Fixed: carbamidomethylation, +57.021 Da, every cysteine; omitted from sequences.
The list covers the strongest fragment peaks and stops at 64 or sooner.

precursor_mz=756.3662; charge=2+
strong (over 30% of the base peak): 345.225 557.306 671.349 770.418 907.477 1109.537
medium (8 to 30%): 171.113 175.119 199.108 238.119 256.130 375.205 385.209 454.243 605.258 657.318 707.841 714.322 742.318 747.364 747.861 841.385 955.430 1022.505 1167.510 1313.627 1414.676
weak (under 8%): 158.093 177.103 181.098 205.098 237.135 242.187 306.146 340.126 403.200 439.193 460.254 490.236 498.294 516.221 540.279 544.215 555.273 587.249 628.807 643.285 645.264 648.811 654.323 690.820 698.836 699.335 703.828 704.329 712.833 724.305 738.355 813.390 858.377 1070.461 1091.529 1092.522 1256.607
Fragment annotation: [(175.119, "y1 +R"), (345.225, "y3 +GI"), (460.254, "y4 +D"), (557.306, "y5 +P"), (671.349, "y6 +N"), (770.418, "y7 +V"), (907.477, "y8 +H"), (454.243, "y8²⁺"), (1022.505, "y9 +D"), (1109.537, "y10 +S"), (555.273, "y10²⁺"), (1256.607, "y11 +F"), (628.807, "y11²⁺"), (1313.627, "y12 +G"), (657.318, "y12²⁺"), (1414.676, "y13 +T"), (707.841, "y13²⁺"), (199.108, "b2 +PT"), (256.130, "b3 +G"), (403.200, "b4 +F"), (490.236, "b5 +S"), (605.258, "b6 +D"), (742.318, "b7 +H"), (841.385, "b8 +V"), (955.430, "b9 +N"), (1167.510, "b11 +PD"), (158.093, "y1-NH3"), (540.279, "y5-NH3"), (654.323, "y6-NH3"), (1091.529, "y10-H2O"), (698.836, "y13-H2O²⁺"), (699.335, "y13-NH3²⁺"), (181.098, "b2-H2O"), (238.119, "b3-H2O"), (587.249, "b6-H2O"), (724.305, "b7-H2O"), (171.113, "a2"), (375.205, "a4"), (714.322, "a7"), (813.390, "a8"), (747.364, "precursor-H2O²⁺"), (747.861, "precursor-NH3²⁺"), (177.103, "int. GF-CO"), (205.098, "int. GF"), (237.135, "int. HV"), (306.146, "int. TGF"), (340.126, "int. SDH"), (439.193, "int. SDHV"), (1092.522, "y10-H2O+i")]
Leading candidate: PTGFSDHVNPDGIR (99%)
Modified residues: none
Chemical formula: C65H98N20O22
Calculated monoisotopic mass: 1510.7165 Da
Error: +0.9 ppm
Intensity explained: 91%
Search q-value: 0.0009
Protein match: beta-glucosidase (692627, Q86D78)
Location: 105-118
Species: Bombyx mori
Observed mass: 1510.718 Da
Termini: one end was not made by the enzyme
Order not shown by the fragments: G12-I13

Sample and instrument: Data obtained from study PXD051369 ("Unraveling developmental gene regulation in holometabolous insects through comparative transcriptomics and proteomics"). The specimen is from Bombyx mori. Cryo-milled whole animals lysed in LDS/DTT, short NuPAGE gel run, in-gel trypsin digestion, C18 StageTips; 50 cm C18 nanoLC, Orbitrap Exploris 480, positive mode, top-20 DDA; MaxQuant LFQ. Sample conditions: material: whole animal; time: pupa, day 3 post-pupation; stage: pupa. The digestion used trypsin. These are HCD spectra acquired on Orbitrap Exploris 480.